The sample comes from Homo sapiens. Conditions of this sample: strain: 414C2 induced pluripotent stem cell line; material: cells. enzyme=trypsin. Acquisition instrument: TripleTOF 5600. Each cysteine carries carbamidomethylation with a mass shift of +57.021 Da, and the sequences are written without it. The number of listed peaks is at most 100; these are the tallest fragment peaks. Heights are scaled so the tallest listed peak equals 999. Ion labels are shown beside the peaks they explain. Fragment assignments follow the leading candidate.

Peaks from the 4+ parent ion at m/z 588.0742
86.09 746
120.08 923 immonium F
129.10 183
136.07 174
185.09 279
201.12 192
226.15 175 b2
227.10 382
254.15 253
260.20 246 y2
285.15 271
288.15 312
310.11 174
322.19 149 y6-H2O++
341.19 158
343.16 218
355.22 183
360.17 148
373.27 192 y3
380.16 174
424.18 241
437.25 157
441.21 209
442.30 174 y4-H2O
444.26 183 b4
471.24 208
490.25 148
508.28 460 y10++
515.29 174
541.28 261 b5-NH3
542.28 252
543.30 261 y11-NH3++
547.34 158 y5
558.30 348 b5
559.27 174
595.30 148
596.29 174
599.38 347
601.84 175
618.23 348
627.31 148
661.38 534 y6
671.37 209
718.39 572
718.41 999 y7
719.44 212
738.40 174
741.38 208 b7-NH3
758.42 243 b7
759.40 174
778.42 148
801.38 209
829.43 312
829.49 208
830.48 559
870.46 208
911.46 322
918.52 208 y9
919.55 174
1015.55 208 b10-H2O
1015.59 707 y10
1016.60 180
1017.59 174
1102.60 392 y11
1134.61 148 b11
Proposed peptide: KPAFNLSAFGTLSPSLGNSSILK 0.99
Modifications: none | Chemical formula: C107H173N27O32 | Monoisotopic mass: 2348.2740 Da | Bonds covered: 13 of 22 | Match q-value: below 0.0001 | Protein: Nuclear pore complex protein Nup153 (NUP153, P49790) | Position in protein: 228-250 | Protein's organism: Homo sapiens | Order not fixed by the main ion series: K1-P2, A3-F4, L6-S7, A8-T11, S15-L16, L22-K23